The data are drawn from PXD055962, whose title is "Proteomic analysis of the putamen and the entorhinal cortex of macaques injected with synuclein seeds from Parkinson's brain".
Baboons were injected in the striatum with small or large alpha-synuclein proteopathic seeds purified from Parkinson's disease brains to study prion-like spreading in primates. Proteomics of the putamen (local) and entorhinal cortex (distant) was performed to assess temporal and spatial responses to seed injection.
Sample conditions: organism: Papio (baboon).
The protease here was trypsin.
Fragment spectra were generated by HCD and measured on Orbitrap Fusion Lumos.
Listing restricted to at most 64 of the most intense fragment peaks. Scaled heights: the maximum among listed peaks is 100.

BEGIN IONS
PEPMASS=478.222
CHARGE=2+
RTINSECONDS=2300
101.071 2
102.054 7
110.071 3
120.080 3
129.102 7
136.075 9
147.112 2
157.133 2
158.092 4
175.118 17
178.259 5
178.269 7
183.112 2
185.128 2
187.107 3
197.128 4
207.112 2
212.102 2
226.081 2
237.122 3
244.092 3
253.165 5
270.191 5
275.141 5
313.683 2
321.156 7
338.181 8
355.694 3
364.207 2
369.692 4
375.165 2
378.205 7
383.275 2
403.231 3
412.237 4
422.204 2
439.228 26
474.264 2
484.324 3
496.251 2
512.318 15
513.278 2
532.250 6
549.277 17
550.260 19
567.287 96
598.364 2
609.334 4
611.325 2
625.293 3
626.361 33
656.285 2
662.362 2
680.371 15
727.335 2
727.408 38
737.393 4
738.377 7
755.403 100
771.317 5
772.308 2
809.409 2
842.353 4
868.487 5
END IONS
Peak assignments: 120.080 immonium F | 129.102 y1-18 | 147.112 y1 | 157.133 a2 | 185.128 b2 | 321.156 y2 | 656.285 y5 | 771.317 y6 | 842.353 y7
Match: IADFGMC[Propionamide]K, probability 40%